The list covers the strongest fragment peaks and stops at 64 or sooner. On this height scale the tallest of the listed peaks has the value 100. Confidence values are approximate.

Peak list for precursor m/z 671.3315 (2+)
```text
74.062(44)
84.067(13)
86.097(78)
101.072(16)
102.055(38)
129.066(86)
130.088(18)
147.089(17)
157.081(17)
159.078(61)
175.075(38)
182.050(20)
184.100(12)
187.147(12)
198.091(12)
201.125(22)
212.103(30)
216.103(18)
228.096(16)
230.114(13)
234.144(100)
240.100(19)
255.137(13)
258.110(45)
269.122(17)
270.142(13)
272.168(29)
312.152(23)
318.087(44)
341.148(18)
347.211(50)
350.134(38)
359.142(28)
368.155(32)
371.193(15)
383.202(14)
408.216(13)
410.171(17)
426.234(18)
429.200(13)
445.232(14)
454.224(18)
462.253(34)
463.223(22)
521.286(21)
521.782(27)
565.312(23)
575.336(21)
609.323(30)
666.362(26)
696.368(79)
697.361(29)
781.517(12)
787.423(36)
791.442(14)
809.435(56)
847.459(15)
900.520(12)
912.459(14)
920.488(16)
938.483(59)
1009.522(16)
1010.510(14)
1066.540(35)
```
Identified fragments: y2 +SK (234.144), y4 +DI (462.253), y5 +F (609.323), y6 +S (696.368), y7 +I (809.435), y8 +E (938.483), y9 +A (1009.522), y10 +G (1066.540), b2 +SS (175.075), y1-NH3 (130.088), y4-NH3 (445.232), y7-H2O (791.442), y8-H2O (920.488), b3-H2O (258.110), int TGA-H2O (212.103), int TGA (230.114), int SFD (350.134), int GAEI (371.193), int ISFD (463.223), imm. T (74.062), imm. L/I (86.097), imm. E (102.055), y6 iso1 (697.361), y9 iso1 (1010.510)
Peptide call: SSTGAEISFDISK
Posterior probability: 99%
Molecular formula: C57H92N14O23
Theoretical neutral mass: 1340.6460 Da
Mass error: +1.8 ppm
Explained intensity: 49%
Bond coverage: 9 of 12
Source protein: LOW QUALITY PROTEIN: chromatin modification-related protein eaf-1 (LOC102655712, A0A7M7MPQ5)
Protein positions: 74-86
Species: Apis mellifera
Observed mass: 1340.648 Da
Order not fixed by the main ion series: D10-I11, S12-K13

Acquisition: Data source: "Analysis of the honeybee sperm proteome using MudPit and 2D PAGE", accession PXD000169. Species sampled: Apis mellifera. Recorded for this sample: material: sperm; time: adult male, 2-3 weeks after emergence; method: MudPIT, strong cation exchange then C18, Agilent QTOF. enzyme=trypsin.